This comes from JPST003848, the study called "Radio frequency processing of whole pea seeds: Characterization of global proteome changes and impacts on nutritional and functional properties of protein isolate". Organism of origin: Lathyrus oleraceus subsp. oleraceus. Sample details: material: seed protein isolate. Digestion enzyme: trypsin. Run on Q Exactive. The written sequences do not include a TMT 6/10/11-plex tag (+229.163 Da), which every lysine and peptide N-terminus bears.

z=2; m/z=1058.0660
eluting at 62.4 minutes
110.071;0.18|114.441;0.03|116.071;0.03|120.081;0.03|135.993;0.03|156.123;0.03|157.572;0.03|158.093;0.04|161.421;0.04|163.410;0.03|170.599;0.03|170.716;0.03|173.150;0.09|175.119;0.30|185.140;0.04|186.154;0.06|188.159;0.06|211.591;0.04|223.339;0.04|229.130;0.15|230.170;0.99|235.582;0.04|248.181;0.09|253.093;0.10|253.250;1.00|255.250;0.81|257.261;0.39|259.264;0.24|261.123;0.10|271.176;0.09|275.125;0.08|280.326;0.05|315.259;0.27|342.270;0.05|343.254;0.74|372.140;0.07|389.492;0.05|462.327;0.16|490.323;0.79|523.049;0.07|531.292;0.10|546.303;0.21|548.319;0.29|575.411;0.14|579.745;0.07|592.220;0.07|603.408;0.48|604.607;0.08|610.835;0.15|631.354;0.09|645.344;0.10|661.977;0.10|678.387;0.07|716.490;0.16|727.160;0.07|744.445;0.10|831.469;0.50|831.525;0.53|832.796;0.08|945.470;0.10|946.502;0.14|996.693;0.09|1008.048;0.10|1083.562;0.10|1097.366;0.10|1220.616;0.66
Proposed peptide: LFLLDHHDSIM(+15.99)PYLR
Conf.: more likely than not, 80%
Alternatives: LFILDHHDSLM(+15.99)PYLR [less likely, 20%]
What each peak is, assuming the first:
- tag ion, 230.170
- b2, 490.323
- b1, 343.254
- y10-CH4SO, 1220.616
- b5, 831.525
- y7-CH4SO, 831.469
- b3, 603.408
- y1, 175.119
- y4, 548.319
- a1, 315.259
- immonium H, 110.071
- b4, 716.490
- a2, 462.327
- b8^2, 610.835
- y8-CH4SO, 946.502
- a3, 575.411
- y9-CH4SO, 1083.562
- y6-CH4SO, 744.445
- b9-H2O^2, 645.344
- y4-NH3, 531.292
- y5-CH4SO, 631.354
- y2-NH3, 271.176
- y1-NH3, 158.093
- immonium F, 120.081